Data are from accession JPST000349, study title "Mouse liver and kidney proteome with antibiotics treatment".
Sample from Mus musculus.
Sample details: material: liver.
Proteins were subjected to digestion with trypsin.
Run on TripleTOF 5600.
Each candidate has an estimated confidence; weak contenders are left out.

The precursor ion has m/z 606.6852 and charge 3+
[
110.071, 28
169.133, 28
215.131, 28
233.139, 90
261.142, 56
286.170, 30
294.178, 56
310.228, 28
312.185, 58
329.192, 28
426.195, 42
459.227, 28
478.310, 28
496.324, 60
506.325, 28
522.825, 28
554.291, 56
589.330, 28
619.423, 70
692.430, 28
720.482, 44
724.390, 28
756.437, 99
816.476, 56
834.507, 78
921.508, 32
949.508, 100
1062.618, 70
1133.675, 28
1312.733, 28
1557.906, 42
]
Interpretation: M(ox)IPITLALDNTLFLVK - 90%
Formula: C85H144N18O23S; Monoisotopic mass: 1817.0372 Da; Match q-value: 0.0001; Protein: Aminopeptidase N (Anpep, P97449); Species: Mus musculus; Residues whose order the peaks leave open: M1-I2, P3-L6, L8-D9, N10-T11, F13-K16
Fragment ions:
[
110.071, 28 ?
169.133, 28 ?
215.131, 28 ?
233.139, 90 ?
261.142, 56 ?
286.170, 30 ?
294.178, 56 ?
310.228, 28 ?
312.185, 58 ?
329.192, 28 ?
426.195, 42 ?
459.227, 28 ?
478.310, 28 ?
496.324, 60 ?
506.325, 28 y4
522.825, 28 ?
554.291, 56 b5-H2O
589.330, 28 ?
619.423, 70 y5
692.430, 28 ?
720.482, 44 ?
724.390, 28 ?
756.437, 99 b7
816.476, 56 ?
834.507, 78 y7
921.508, 32 ?
949.508, 100 ?
1062.618, 70 y9
1133.675, 28 y10
1312.733, 28 b12
1557.906, 42 y14
]